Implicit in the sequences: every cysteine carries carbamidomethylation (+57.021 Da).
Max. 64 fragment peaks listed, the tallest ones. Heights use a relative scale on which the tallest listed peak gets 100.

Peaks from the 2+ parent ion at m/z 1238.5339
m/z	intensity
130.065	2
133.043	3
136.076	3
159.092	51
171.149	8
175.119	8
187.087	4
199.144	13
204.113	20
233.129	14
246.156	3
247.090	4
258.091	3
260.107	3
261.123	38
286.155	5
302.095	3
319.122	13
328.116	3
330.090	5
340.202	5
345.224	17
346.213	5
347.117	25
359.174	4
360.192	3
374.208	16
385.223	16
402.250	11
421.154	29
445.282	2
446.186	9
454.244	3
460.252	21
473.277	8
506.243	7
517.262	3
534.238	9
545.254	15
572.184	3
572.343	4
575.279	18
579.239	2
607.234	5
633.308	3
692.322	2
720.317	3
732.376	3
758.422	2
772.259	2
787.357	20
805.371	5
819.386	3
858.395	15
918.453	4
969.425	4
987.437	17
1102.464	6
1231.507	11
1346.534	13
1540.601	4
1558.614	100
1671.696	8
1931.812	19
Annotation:
mz,ion
175.119,y1 +R
246.156,y2 +A
345.224,y3 +V
460.252,y4 +D
575.279,y5 +D
787.357,y7 +PD
858.395,y8 +A
987.437,y9 +E
1102.464,y10 +D
1231.507,y11 +E
1346.534,y12 +D
1558.614,y14 +PD
1671.696,y15 +I
1931.812,y17 +PY
199.144,b2 +VV
385.223,b3 +W
545.254,b4 +C
805.371,b6 +PY
918.453,b7 +I
969.425,y9-H2O
1540.601,y14-H2O
171.149,a2
517.262,a4
233.129,int(PY-CO)
258.091,int(CP)
261.123,int(PY)
286.155,int(VW)
319.122,int(WC-CO)
328.116,int(PDD)
347.117,int(WC)
374.208,int(PYI)
421.154,int(CPY)
446.186,int(VWC)
534.238,int(CPYI)
572.184,int(PDDED)
607.234,int(WCPY)
133.043,imm(C(cam))
136.076,imm(Y)
159.092,imm(W)
Likeliest peptide: VVWCPYIPDDEDEAPDDDVAR
Posterior probability: 99%
Close rivals: nothing close
PTMs: only the fixed ones | Molecular formula: C107H154N26O40S | Calculated mass: 2475.0536 Da | Precursor mass error: -0.2 ppm | Precursor neutral mass: 2475.053 Da | Order not shown by the fragments: P5-Y6, P8-D9, P15-D16

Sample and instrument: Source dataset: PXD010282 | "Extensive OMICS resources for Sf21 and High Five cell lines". Species in the dataset: Spodoptera frugiperda and Trichoplusia ni. Conditions of this sample: strain: Sf21; material: cells; extract: tryptic peptides, high pH reversed-phase prefractionated; method: MaxQuant Andromeda peak list, HCD FTMS. The proteins were cleaved with trypsin. The software merged each recognised isotope cluster into one peak at charge 1.